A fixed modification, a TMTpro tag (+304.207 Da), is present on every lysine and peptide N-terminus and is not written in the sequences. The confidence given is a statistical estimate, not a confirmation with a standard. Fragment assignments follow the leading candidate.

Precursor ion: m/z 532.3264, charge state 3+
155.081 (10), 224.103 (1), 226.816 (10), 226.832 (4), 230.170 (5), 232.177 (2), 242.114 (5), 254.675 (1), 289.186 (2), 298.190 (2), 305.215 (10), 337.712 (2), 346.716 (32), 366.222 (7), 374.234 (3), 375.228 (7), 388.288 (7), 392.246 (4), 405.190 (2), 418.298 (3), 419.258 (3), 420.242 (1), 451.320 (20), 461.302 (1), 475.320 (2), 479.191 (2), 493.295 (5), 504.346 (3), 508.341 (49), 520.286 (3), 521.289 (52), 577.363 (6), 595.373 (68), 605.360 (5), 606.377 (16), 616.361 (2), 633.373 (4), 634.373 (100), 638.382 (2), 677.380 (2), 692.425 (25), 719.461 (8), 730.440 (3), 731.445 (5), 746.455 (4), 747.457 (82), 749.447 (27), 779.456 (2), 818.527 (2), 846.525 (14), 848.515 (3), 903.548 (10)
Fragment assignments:
451.320  y1
508.341  y2
254.675  y2(2+)
595.373  y3
298.190  y3(2+)
692.425  y4
346.716  y4(2+)
749.447  y5
375.228  y5(2+)
848.515  y6
392.246  b1
521.289  b2
634.373  b3
747.457  b4
846.525  b5
903.548  b6
577.363  y3-H2O
289.186  y3-H2O(2+)
337.712  y4-H2O(2+)
366.222  y5-H2O(2+)
616.361  b3-H2O
493.295  a2
606.377  a3
719.461  a4
818.527  a5
155.081  int GP
224.103  int GPS-H2O
242.114  int GPS
305.215  cleaved tag
Peptide: SEILVGPSGK 0.99
Modifications: only the fixed ones; Precursor error: -0.8 ppm; Intensity explained: 88%; Cleavages seen: 9 of 9; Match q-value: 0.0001; Source protein: Lipoprotein (Bd2870, Q6MJB1); Protein positions: 63-72; Species: Bdellovibrio bacteriovorus; Precursor neutral mass: 1593.957 Da

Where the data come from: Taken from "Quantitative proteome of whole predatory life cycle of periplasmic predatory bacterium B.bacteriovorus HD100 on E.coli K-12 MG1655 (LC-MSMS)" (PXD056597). The sample was obtained from Bdellovibrio bacteriovorus HD100. Sample details: strain: HD100 and K-12 MG1655; material: cell pellet; genotype: wild type; medium: Ca/HEPES buffer. Enzyme: trypsin. Instrument | Orbitrap Fusion Lumos.